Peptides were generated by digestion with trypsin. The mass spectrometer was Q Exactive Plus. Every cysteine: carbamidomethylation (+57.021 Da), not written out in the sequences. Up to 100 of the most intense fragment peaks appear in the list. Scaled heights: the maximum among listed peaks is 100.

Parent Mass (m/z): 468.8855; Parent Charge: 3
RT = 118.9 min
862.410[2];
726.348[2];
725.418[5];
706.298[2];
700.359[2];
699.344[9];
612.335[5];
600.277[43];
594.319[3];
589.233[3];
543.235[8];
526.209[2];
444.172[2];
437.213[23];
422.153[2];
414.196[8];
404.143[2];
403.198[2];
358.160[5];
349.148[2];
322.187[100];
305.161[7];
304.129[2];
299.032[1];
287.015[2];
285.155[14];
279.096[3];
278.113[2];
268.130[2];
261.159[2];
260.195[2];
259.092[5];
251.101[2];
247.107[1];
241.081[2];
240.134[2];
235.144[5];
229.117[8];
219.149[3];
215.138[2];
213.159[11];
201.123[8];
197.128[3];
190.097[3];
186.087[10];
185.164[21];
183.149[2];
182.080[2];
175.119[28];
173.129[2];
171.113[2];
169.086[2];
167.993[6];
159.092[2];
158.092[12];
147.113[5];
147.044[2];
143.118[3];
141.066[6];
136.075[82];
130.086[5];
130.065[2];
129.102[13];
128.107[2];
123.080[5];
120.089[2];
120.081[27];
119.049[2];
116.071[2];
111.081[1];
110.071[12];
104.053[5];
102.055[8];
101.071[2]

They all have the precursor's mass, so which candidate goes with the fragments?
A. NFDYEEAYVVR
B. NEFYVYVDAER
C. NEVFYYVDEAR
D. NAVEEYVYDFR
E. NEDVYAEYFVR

Option D: NAVEEYVYDFR. The number of matched b and y ions is 1 for A, 1 for B, 1 for C, 11 for D and 1 for E.

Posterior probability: 0.99
Peak identities: 175.119 is y1; 322.187 is y2; 437.213 is y3; 600.277 is y4; 699.344 is y5; 862.410 is y6; 186.087 is b2; 285.155 is b3; 414.196 is b4; 543.235 is b5; 706.298 is b6; 305.161 is y2-NH3; 268.130 is b3-NH3; 526.209 is b5-NH3; 158.092 is a2; 143.118 is internal-AV-CO; 171.113 is internal-AV; 201.123 is internal-VE-CO; 229.117 is internal-VE; 241.081 is internal-EE-H2O; 251.101 is internal-YD-CO; 259.092 is internal-EE; 279.096 is internal-YD; 358.160 is internal-VEE; 404.143 is internal-EEY-H2O; 422.153 is internal-EEY; 102.055 is immonium E; 120.081 is immonium F; 136.075 is immonium Y